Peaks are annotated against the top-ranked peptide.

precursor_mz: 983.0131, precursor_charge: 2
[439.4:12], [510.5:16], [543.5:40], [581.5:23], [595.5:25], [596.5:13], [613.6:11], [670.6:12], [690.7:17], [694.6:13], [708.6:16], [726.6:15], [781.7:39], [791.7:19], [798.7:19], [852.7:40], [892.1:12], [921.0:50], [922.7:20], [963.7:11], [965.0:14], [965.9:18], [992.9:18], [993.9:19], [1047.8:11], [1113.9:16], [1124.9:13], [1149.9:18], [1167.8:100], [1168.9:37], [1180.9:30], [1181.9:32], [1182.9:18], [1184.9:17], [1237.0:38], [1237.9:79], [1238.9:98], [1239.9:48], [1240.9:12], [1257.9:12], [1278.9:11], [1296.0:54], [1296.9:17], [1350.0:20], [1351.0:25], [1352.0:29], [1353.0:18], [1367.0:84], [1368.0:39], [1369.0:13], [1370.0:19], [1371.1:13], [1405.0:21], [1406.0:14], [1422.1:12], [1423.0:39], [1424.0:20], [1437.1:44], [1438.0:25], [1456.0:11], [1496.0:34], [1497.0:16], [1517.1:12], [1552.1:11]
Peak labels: 543.5 -> y4, 690.7 -> y5, 791.7 -> y6, 922.7 -> y7, 1149.9 -> y9, 1237.0 -> y10, 1350.0 -> y11, 1437.1 -> y12, 1423.0 -> b13, 798.7 -> b8-H2O, 1257.9 -> b12-H2O, 1405.0 -> b13-H2O, 1424.0 -> b13 M+1, 1438.0 -> y12 M+1
Leading candidate: ESVNVSLSNLMTFPWIK
P(correct): 0.90
Alternatives: none close
Calculated mass: 1964.0077 Da
Matched intensity: 21%
Bonds covered: 8 of 16
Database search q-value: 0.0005
Neutral mass: 1964.012 Da

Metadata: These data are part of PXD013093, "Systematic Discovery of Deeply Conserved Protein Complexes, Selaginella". The material is from Selaginella moellendorffii. The sample: run type: fraction series; material: green tissue; extract: native protein extract, size exclusion chromatography; fraction: SEC fraction 23. Digestion protease: trypsin. Recorded on Orbitrap Fusion Lumos. Fragments were measured at unit resolution, so match them within 0.5 m/z.